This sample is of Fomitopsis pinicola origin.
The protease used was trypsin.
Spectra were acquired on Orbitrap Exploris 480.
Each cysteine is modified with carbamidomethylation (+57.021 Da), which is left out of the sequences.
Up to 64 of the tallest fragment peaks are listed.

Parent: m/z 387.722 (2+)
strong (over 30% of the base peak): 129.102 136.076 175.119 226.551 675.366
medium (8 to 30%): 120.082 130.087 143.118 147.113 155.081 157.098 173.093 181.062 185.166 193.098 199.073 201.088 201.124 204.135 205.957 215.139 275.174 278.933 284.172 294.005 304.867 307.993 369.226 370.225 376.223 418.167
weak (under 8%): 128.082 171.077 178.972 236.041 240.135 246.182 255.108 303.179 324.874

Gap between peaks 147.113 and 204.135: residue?
They sit 57.022 apart, and that matches glycine (G) (residue mass 57.021).

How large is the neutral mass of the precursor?
It is 773.429 Da, since (m/z − 1.00728) × 2 gives that value.

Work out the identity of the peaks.
129.102 a2; 675.366 y7; 130.087 y1-NH3; 147.113 y1; 157.098 b2; 376.223 y4; 275.174 y3; 204.135 y2

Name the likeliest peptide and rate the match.
VGELTAGK 0.99